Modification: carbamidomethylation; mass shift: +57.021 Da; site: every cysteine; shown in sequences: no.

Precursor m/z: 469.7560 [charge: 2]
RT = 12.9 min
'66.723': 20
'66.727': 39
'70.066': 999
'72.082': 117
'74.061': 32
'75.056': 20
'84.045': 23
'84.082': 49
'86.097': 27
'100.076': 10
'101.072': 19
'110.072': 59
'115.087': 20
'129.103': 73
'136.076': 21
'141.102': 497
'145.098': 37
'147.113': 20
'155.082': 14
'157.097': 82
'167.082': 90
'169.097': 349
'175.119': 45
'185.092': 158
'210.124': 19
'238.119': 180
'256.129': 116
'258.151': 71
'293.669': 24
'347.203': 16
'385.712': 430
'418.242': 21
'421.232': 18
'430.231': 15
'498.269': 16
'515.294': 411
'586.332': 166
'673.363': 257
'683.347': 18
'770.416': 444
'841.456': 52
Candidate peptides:
#1 PAPSAPAATR	90%
Monoisotopic mass: 937.4981 Da
Precursor error: -0.7 ppm
Intensity explained: 88%
Backbone bonds with an ion: 8 of 9
Peak assignments: 70.066 -> imm P | 74.061 -> imm T | 141.102 -> a2 | 157.097 -> internal PS-CO | 167.082 -> internal PS-H2O | 169.097 -> b2 | 175.119 -> y1 | 185.092 -> internal PS | 238.119 -> internal APS-H2O | 256.129 -> internal APS | 258.151 -> y5++ | 293.669 -> y6++ | 347.203 -> y3 | 385.712 -> y8++ | 418.242 -> y4 | 421.232 -> y9++ | 498.269 -> y5-NH3 | 515.294 -> y5 | 586.332 -> y6 | 673.363 -> y7 | 770.416 -> y8 | 841.456 -> y9

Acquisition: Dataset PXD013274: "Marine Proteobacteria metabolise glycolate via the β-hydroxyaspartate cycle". Species: Paracoccus denitrificans PD1222. The sample: strain: PD1222; material: cells; time: mid-exponential phase; extract: SDS lysate, tryptic peptides (SP3). The protease used was trypsin. Measured on Q Exactive.